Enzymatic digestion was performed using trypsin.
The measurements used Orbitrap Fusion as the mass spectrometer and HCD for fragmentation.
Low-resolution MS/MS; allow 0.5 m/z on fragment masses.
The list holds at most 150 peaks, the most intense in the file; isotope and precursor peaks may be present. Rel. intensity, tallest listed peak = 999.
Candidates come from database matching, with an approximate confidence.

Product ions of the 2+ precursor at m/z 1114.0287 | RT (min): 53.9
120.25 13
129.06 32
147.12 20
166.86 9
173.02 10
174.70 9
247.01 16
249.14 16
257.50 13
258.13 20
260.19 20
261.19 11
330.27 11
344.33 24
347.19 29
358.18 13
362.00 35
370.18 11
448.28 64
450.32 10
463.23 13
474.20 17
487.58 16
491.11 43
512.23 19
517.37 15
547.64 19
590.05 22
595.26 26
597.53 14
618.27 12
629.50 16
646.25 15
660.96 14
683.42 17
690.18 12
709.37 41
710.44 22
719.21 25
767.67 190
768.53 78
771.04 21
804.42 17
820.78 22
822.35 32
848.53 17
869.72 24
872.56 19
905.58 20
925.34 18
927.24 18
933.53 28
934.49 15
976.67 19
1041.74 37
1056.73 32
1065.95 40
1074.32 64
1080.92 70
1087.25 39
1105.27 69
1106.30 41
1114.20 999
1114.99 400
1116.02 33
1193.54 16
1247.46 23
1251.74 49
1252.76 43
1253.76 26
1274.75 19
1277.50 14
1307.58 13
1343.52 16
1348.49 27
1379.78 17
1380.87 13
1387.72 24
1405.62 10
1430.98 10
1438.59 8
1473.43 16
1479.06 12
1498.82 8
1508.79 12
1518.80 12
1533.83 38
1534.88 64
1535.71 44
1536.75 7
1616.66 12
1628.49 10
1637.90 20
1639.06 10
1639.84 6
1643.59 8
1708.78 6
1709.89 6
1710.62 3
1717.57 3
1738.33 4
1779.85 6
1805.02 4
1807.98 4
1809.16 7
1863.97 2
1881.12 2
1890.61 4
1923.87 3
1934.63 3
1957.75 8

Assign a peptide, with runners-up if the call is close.
DMDEVEEKSKDVINFTAEK
Match confidence: 0.99

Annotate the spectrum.
prec-H2O²⁺ 1105.27, y4 448.28, y11 1251.74, y11+i 1252.76, b4 491.11, y6 709.37, b3 362.00, y18²⁺ 1056.73, y1-H2O 129.06, y7 822.35, y3 347.19, y16²⁺ 933.53, y5 595.26, b6 719.21, y6+i 710.44, y2-H2O 258.13, y14 1637.90, y1 147.12, b17²⁺ 976.67, y12 1379.78, y7-H2O 804.42, b2 247.01, y12+i 1380.87, imm. F 120.25, a4 463.23, b13 1518.80, y13 1508.79, y3-NH3 330.27, b12 1405.62, y14+i 1639.06, b15 1779.85, a17 1923.87

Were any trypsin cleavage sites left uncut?
Cleavage did not occur after K8 and K10; the total is 2.

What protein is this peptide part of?
Molybdopterin synthase catalytic subunit (MOCS2, O96007), residues 35 to 53.

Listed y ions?
y1, y3, y4, y5, y6, y7, y11, y12, y13, y14, y16 and y18.